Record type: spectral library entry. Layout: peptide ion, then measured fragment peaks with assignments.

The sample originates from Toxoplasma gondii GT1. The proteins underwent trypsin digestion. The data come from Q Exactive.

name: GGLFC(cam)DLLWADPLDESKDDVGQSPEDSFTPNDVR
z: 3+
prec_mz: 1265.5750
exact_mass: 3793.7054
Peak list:
	274.187 | 1000 (y2)
	276.064 | 74 (int(C(cam)D))
	326.170 | 91 (int(DPL))
	347.207 | 94 (a4)
	375.203 | 124 (b4)
	389.148 | 157 (int(C(cam)DL))
	423.133 | 206 (int(FC(cam)D))
	502.234 | 102 (int(C(cam)DLL))
	536.219 | 88 (int(LFC(cam)D))
	600.310 | 804 (y5)
	604.278 | 109
	632.246 | 120 (b6-H2O)
	649.300 | 91
	650.255 | 131 (b6)
	670.342 | 107 (int(PLDESK))
	701.359 | 305 (y6)
	717.350 | 83
	718.323 | 166
	735.350 | 167 (a7)
	745.330 | 165 (b7-H2O)
	763.343 | 325 (b7)
	785.369 | 91
	826.410 | 93
	831.408 | 97 (y7-NH3)
	848.430 | 240 (y7)
	858.420 | 115 (b8-H2O)
	876.427 | 302 (b8)
	900.392 | 144
	935.457 | 790 (y8)
	999.456 | 153
	1047.477 | 83
	1050.485 | 191 (y9)
	1062.501 | 146 (b9)
	1115.522 | 77 (b10-H2O)
	1133.548 | 139 (b10)
	1169.508 | 82
	1184.549 | 101
	1185.537 | 133
	1271.573 | 101
	1272.566 | 146
	1273.550 | 76
	1274.069 | 670 (y23²⁺)
	1276.578 | 907 (y11)
	1323.074 | 78 (y24-NH3²⁺)
	1331.594 | 114 (y24²⁺)
	1332.086 | 225 (y24²⁺ M+1)
	1339.661 | 142
	1363.609 | 472 (y12)
	1367.104 | 212 (y25²⁺)
	1367.614 | 412 (y25²⁺ M+1)
	1368.586 | 99
	1371.592 | 102
	1451.645 | 93 (y26-NH3²⁺)
	1452.121 | 77
	1460.142 | 334 (y26²⁺)
	1516.687 | 100 (y27²⁺)
	1517.182 | 262 (y27²⁺ M+1)
	1548.692 | 516 (y14)
	1612.683 | 106
	1630.721 | 87 (y29²⁺)
	1631.688 | 103
	1647.755 | 209 (y15)
	1762.805 | 171 (y16)
	1877.817 | 142 (y17)
//
Assignment confidence: secure

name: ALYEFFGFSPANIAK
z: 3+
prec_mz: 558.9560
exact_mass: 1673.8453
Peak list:
	120.081 | 1000 (Imm-F)
	129.102 | 102 (y1-H2O)
	130.086 | 45 (y1-NH3)
	136.075 | 408 (Imm-Y)
	143.118 | 80
	147.113 | 76 (y1)
	157.133 | 291 (a2)
	159.091 | 193
	169.097 | 41 (int(PA))
	171.149 | 246
	175.119 | 97
	177.102 | 50
	183.149 | 42
	185.128 | 95 (b2)
	199.144 | 112
	199.179 | 54
	201.123 | 53 (y2-NH3)
	210.017 | 192
	218.150 | 66 (y2)
	229.117 | 44
	239.125 | 57
	242.148 | 43
	243.109 | 48
	243.134 | 50
	249.122 | 42
	251.101 | 63
	265.117 | 94 (int(YE-CO))
	267.148 | 83
	276.133 | 51
	279.096 | 44
	283.139 | 156 (int(PAN))
	293.112 | 216 (int(YE))
	304.282 | 75
	307.186 | 161 (y6²⁺)
	328.186 | 59
	368.226 | 110
	396.223 | 88 (int(PANI))
	435.269 | 55
	440.182 | 87 (int(YEF))
	445.277 | 68 (y4)
	467.255 | 49
	516.316 | 136 (y5)
	529.347 | 41
	541.288 | 42
	564.312 | 102
	613.365 | 519 (y6)
	657.399 | 59
	677.397 | 147
	700.399 | 225 (y7)
	752.366 | 41
	783.431 | 98
	790.482 | 133
	799.495 | 42
	828.396 | 43 (b7)
	886.474 | 40 (y9-H2O)
	902.502 | 59
	904.481 | 127 (y9)
	905.500 | 43
	919.522 | 410
	930.501 | 65
	946.469 | 54
	973.568 | 58
	1017.519 | 39
	1018.581 | 65
//
Assignment confidence: secure

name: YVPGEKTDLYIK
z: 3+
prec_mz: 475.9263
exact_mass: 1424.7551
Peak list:
	101.071 | 56
	102.055 | 56 (Imm-E)
	110.072 | 106
	120.081 | 255
	127.087 | 58 (int(PG-CO))
	129.102 | 382 (y1-H2O)
	130.086 | 186 (y1-NH3)
	136.076 | 1000 (Imm-Y)
	147.113 | 294 (y1)
	155.081 | 75 (int(PG))
	157.133 | 53
	159.113 | 54
	173.129 | 47
	175.119 | 187
	187.108 | 63
	187.144 | 97
	192.102 | 44
	201.124 | 83
	204.135 | 45
	210.021 | 49
	210.045 | 61
	215.139 | 50
	235.144 | 713 (a2)
	237.122 | 50
	240.134 | 62 (int(EK-H2O))
	249.159 | 85
	251.150 | 126
	258.144 | 49 (int(EK))
	260.197 | 115 (y2)
	263.140 | 92 (b2)
	284.123 | 84 (int(PGE))
	301.185 | 81
	375.236 | 77
	388.549 | 122 (y10³⁺)
	400.233 | 49
	409.222 | 49
	412.220 | 52 (int(PGEK))
	419.251 | 59
	423.258 | 45 (y3)
	438.727 | 102
	487.302 | 58
	488.311 | 82
	533.793 | 77 (y9²⁺)
	535.286 | 48
	536.353 | 62 (y4)
	573.331 | 101
	582.320 | 310 (y10²⁺)
	585.324 | 46
	601.371 | 126
	602.363 | 67
	628.292 | 57 (int(PGEKTD))
	675.389 | 54
	686.428 | 56
	687.419 | 54
	688.419 | 86
	700.435 | 187
	712.398 | 45
	741.373 | 75
	752.415 | 78 (y6)
	880.518 | 54 (y7)
	904.440 | 224
	1017.523 | 60
	1066.589 | 79 (y9)
	1067.573 | 52
//
Assignment confidence: secure

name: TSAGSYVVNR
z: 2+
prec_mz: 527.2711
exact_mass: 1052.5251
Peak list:
	74.061 | 323 (a1)
	84.045 | 283
	84.081 | 138
	86.097 | 403
	87.056 | 61 (Imm-N)
	98.061 | 80
	101.071 | 101 (int(AG-CO))
	102.055 | 259
	110.072 | 103
	116.071 | 160
	120.081 | 77
	127.050 | 57 (int(GS-H2O))
	129.066 | 103 (int(AG))
	129.102 | 217
	131.081 | 137 (int(SA-CO))
	136.076 | 221 (Imm-Y)
	141.102 | 62
	143.082 | 214
	143.118 | 184
	145.061 | 89 (int(GS))
	145.098 | 68
	147.077 | 135
	147.113 | 56
	158.093 | 50 (y1-NH3)
	159.077 | 224 (int(SA))
	161.092 | 665 (a2)
	171.076 | 733 (b2-H2O)
	173.092 | 69
	175.072 | 67
	175.119 | 322 (y1)
	183.149 | 53
	185.166 | 50
	189.087 | 464 (b2)
	198.088 | 71 (int(SAG-H2O))
	210.239 | 179
	216.098 | 103 (int(SAG))
	223.108 | 60
	242.114 | 325 (b3-H2O)
	272.136 | 72 (y2-NH3)
	289.163 | 122 (y2)
	303.178 | 96
	304.277 | 51
	360.198 | 71 (y6-H2O²⁺)
	370.689 | 71
	371.201 | 67 (y3-NH3)
	374.215 | 69
	388.231 | 376 (y3)
	388.706 | 67 (y7-H2O²⁺)
	473.283 | 106
	487.300 | 592 (y4)
	556.760 | 82
	560.313 | 113
	584.351 | 83
	643.317 | 52
	647.349 | 251
	650.362 | 521 (y5)
	689.282 | 109
	702.350 | 162
	737.393 | 395 (y6)
	776.398 | 118 (y7-H2O)
	794.415 | 1000 (y7)
	847.439 | 60 (y8-H2O)
	865.453 | 959 (y8)
	952.486 | 83 (y9)
//
Assignment confidence: secure